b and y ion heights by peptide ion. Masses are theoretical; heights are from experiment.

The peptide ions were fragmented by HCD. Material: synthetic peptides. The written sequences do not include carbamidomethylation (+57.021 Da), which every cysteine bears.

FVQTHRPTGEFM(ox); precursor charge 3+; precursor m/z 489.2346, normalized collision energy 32
[577.291]=100 [b10^2]
[166.053]=87 [y1]
[650.825]=26 [b11^2]
[247.144]=21 [b2]
[1153.575]=17 [b10]
[313.122]=14 [y2]
[769.410]=11 [b6]
[512.770]=8 [b9^2]
[375.203]=7 [b3]
[476.250]=3 [b4]
[484.259]=3 [b8^2]
[385.209]=3 [b6^2]
[546.251]=2 [y9^2]
[990.446]=2 [y8]
[659.814]=2 [y11^2]
[697.286]=2 [y6]
[853.387]=2 [y7]

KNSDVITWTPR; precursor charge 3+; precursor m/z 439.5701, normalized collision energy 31
[660.346]=100 [y5]
[544.273]=77 [b5]
[559.299]=67 [y4]
[373.219]=44 [y3]
[445.204]=22 [b4]
[272.172]=22 [y2]
[657.357]=20 [b6]
[175.119]=14 [y1]
[773.430]=6 [y6]
[243.145]=6 [b2]
[758.404]=5 [b7]
[330.677]=4 [y5^2]
[379.706]=3 [b7^2]
[330.177]=3 [b3]
[280.153]=1 [y4^2]
[523.269]=1 [b9^2]
[136.589]=1 [y2^2]

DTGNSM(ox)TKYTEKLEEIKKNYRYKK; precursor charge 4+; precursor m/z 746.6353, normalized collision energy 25
[923.153]=100 [y22^3]
[946.476]=28 [b23^3]
[866.132]=26 [y20^3]
[806.464]=24 [y12^2]
[749.922]=23 [y11^2]
[217.082]=23 [b2]
[620.880]=16 [y9^2]
[904.146]=15 [y21^3]
[837.121]=14 [y19^3]
[580.677]=10 [y13^3]
[935.033]=9 [y14^2]
[147.113]=9 [y1]
[871.478]=8 [y6]
[500.284]=7 [y11^3]
[500.290]=7 [y7^2]
[705.021]=7 [b18^3]
[788.109]=7 [y18^3]
[711.728]=7 [y16^3]
[870.512]=7 [y13^2]
[685.401]=6 [y10^2]
[754.427]=5 [y17^3]
[537.979]=5 [y12^3]
[388.146]=5 [b4]
[872.391]=5 [b15^2]
[757.436]=4 [y5]
[1067.089]=4 [y16^2]

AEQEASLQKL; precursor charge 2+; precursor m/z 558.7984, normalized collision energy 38
[260.197]=100 [y2]
[201.087]=73 [b2]
[329.146]=41 [b3]
[588.372]=26 [y5]
[388.255]=26 [y3]
[659.409]=24 [y6]
[501.340]=15 [y4]
[788.451]=15 [y7]
[493.251]=9 [b9^2]
[458.188]=9 [b4]
[132.102]=8 [y1]
[916.510]=8 [y8]
[616.257]=1 [b6]
[294.689]=1 [y5^2]
[1045.552]=1 [y9]

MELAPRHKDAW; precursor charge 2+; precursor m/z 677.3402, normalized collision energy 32
[909.469]=100 [y7]
[261.090]=75 [b2]
[205.097]=60 [y1]
[980.506]=46 [y8]
[575.295]=38 [b10^2]
[374.174]=38 [b3]
[539.777]=37 [b9^2]
[1093.590]=34 [y9]
[1222.633]=31 [y10]

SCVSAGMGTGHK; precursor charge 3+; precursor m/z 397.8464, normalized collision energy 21
[472.735]=100 [y10^2]
[423.200]=64 [y9^2]
[248.070]=44 [b2]
[499.262]=44 [y5]
[379.684]=18 [y8^2]
[687.324]=18 [y7]
[758.361]=17 [y8]
[845.393]=15 [y9]
[562.229]=15 [b6]
[552.750]=12 [y11^2]
[344.166]=10 [y7^2]
[250.135]=9 [y5^2]
[347.138]=8 [b3]
[147.113]=6 [y1]
[630.303]=6 [y6]
[315.655]=5 [y6^2]
[442.241]=4 [y4]
[221.624]=2 [y4^2]

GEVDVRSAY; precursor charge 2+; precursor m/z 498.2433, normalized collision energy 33
[710.347]=100 [y6]
[595.320]=91 [y5]
[187.071]=64 [b2]
[809.415]=46 [y7]
[182.081]=30 [y1]
[496.251]=20 [y4]
[814.405]=11 [b8]
[286.140]=5 [b3]
[401.167]=3 [b4]
[743.368]=3 [b7]
[656.336]=3 [b6]
[405.211]=3 [y7^2]
[253.118]=2 [y2]
[340.150]=1 [y3]
[407.706]=1 [b8^2]
[355.677]=1 [y6^2]

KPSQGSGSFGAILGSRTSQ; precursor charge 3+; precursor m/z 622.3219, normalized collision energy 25
[635.311]=100 [y6]
[748.395]=44 [y7]
[859.945]=31 [b18^2]
[1004.480]=27 [b11]
[147.076]=27 [y1]
[559.285]=23 [b12^2]
[502.743]=17 [b11^2]
[1117.564]=16 [b12]
[374.701]=14 [y7^2]
[578.289]=12 [y5]
[615.828]=10 [b13^2]
[816.429]=8 [b17^2]
[765.905]=7 [b16^2]
[861.479]=6 [y8]
[431.243]=5 [y8^2]
[234.108]=4 [y2]
[491.257]=4 [y4]
[933.442]=3 [b10]
[467.225]=3 [b10^2]
[644.338]=2 [b14^2]
[335.156]=2 [y3]
[441.246]=1 [b4]
[932.516]=1 [y9]
[226.155]=1 [b2]
[466.762]=1 [y9^2]
[868.932]=1 [y18^2]
[585.299]=1 [b6]

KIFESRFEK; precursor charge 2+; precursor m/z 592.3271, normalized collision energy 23
[942.468]=100 [y7]
[528.280]=72 [y8^2]
[1055.552]=43 [y8]
[519.274]=20 [b8^2]
[666.357]=13 [y5]
[795.400]=13 [y6]
[242.186]=12 [b2]
[1037.542]=12 [b8]
[147.113]=10 [y1]
[471.738]=7 [y7^2]
[518.297]=7 [b4]
[389.255]=4 [b3]

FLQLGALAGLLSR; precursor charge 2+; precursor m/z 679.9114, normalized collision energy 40
[857.520]=100 [y9]
[970.604]=45 [y10]
[616.378]=35 [y6]
[261.160]=34 [b2]
[175.119]=33 [y1]
[389.218]=29 [b3]
[545.341]=27 [y5]
[729.462]=26 [y7]
[1098.663]=20 [y11]
[800.499]=17 [y8]
[262.151]=7 [y2]
[375.235]=5 [y3]
[502.302]=5 [b4]
[488.319]=3 [y4]

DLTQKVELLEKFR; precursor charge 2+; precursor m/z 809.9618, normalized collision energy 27
[1033.604]=100 [y8]
[695.906]=100 [y11^2]
[934.536]=86 [y7]
[752.448]=75 [y12^2]
[1161.699]=44 [y9]
[685.388]=44 [b6]
[229.118]=35 [b2]
[805.493]=34 [y6]
[645.382]=34 [y10^2]
[450.282]=29 [y3]
[692.409]=28 [y5]
[175.119]=27 [y1]
[330.166]=25 [b3]
[579.325]=22 [y4]
[814.430]=21 [b7]
[581.353]=21 [y9^2]
[458.225]=15 [b4]
[1289.758]=12 [y10]
[322.187]=12 [y2]
[927.515]=9 [b8]
[1040.599]=9 [b9]
[586.320]=8 [b5]
[1169.641]=7 [b10]
[1390.805]=4 [y11]
[1297.736]=4 [b11]

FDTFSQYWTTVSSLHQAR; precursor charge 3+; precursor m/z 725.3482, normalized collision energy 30
[798.422]=100 [y7]
[263.103]=78 [b2]
[1099.585]=57 [y10]
[832.413]=51 [y14^2]
[998.538]=46 [y9]
[724.868]=38 [y12^2]
[364.150]=37 [b3]
[643.336]=34 [y11^2]
[511.274]=33 [y4]
[897.490]=33 [y8]
[711.390]=30 [y6]
[1285.665]=29 [y11]
[550.296]=22 [y10^2]
[956.471]=18 [y16^2]
[374.215]=17 [y3]
[905.947]=15 [y15^2]
[788.897]=13 [y13^2]
[624.358]=12 [y5]
[246.156]=11 [y2]
[499.773]=11 [y9^2]
[1448.728]=10 [y12]
[399.714]=9 [y7^2]
[1013.984]=8 [y17^2]
[175.119]=8 [y1]
[449.249]=7 [y8^2]
[256.140]=4 [y4^2]
[889.373]=3 [b7]
[598.251]=3 [b5]
[356.198]=1 [y6^2]
[312.682]=1 [y5^2]

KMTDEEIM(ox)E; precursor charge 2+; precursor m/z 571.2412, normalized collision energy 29
[295.096]=100 [y2]
[847.387]=92 [b7]
[148.060]=78 [y1]
[734.303]=60 [b6]
[605.260]=22 [b5]
[994.422]=17 [b8]
[408.180]=13 [y3]
[476.217]=9 [b4]
[424.197]=7 [b7^2]
[497.715]=7 [b8^2]
[361.190]=6 [b3]
[260.143]=5 [b2]
[367.655]=3 [b6^2]
[537.222]=1 [y4]
[303.134]=1 [b5^2]